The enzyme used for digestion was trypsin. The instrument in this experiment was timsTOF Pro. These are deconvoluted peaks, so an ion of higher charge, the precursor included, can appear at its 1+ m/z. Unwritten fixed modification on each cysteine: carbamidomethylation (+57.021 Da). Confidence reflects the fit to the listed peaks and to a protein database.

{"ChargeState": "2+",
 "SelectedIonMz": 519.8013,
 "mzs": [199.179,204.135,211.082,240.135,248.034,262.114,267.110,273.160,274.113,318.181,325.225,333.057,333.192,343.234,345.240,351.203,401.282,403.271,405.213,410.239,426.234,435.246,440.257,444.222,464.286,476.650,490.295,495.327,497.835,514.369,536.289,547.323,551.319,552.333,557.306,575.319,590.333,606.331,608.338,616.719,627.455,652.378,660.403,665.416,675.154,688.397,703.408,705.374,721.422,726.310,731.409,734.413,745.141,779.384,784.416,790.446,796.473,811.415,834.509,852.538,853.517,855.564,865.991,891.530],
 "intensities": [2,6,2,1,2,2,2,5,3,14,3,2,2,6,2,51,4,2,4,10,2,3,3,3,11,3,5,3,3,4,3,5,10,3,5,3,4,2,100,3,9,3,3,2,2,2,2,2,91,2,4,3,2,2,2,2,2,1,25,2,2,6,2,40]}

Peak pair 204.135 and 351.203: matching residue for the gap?
The observed gap, 147.068, agrees with the residue mass of phenylalanine (F), 147.068.

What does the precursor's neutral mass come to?
Neutral mass: 1037.588 Da; formula: (m/z − 1.00728) × 2.

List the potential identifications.
FGLLGSIFGK
Assignment confidence: almost certain

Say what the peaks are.
  204.135 y2
  318.181 b3
  333.192 y3-H2O
  351.203 y3
  405.213 GSIF internal
  464.286 y4
  547.323 a6
  551.319 y5
  557.306 b6-H2O
  575.319 b6
  590.333 y6-H2O
  608.338 y6
  660.403 a7
  688.397 b7
  703.408 y7-H2O
  721.422 y7
  834.509 y8
  891.530 y9

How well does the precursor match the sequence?
The calculated m/z is 519.8028, so the error is -2.8 ppm.

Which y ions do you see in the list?
y2, y3, y4, y5, y6, y7, y8 and y9.